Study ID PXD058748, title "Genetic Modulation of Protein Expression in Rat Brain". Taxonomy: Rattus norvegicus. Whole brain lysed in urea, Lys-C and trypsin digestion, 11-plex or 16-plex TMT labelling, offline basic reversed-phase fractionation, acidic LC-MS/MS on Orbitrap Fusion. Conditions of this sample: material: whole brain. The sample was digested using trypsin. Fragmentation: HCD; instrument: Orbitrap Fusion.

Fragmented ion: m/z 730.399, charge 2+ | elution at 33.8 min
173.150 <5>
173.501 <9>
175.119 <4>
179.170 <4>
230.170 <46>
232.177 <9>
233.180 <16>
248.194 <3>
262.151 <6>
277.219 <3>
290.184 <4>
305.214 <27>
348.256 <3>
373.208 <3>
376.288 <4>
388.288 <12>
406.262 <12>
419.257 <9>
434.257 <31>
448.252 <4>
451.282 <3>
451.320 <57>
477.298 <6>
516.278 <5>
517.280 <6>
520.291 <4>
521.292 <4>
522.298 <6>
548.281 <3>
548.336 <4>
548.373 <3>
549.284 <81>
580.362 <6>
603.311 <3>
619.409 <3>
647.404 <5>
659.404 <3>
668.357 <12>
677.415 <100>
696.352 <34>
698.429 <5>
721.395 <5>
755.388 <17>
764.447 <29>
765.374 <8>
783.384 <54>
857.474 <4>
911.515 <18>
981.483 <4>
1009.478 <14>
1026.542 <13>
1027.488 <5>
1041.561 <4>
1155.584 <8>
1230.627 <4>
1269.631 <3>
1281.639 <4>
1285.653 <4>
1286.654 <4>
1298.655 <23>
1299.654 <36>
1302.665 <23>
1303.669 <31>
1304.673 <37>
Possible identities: {"(tmtpro)-EDFSPEK(tmtpro)": "99%"}
Chemical formula: C53[13C]14H104N10[15N]4O21 | Cleavages seen: 6 of 6 | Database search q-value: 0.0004 | Source protein: Microtubule-associated protein 1B (Map1b, P15205) | Residues: 1462-1468 | Order not fixed by the main ion series: none
Peak labels: 451.320 is y_1; 580.362 is y_2; 677.415 is y_3; 764.447 is y_4; 911.515 is y_5; 1026.542 is y_6; 434.257 is b_1; 549.284 is b_2; 696.352 is b_3; 783.384 is b_4; 1009.478 is b_6; 659.404 is y_3-18; 765.374 is b_4-18; 406.262 is a_1; 521.292 is a_2; 668.357 is a_3; 755.388 is a_4; 981.483 is a_6; 721.395 is precursor-18(2+); 305.214 is cleaved tag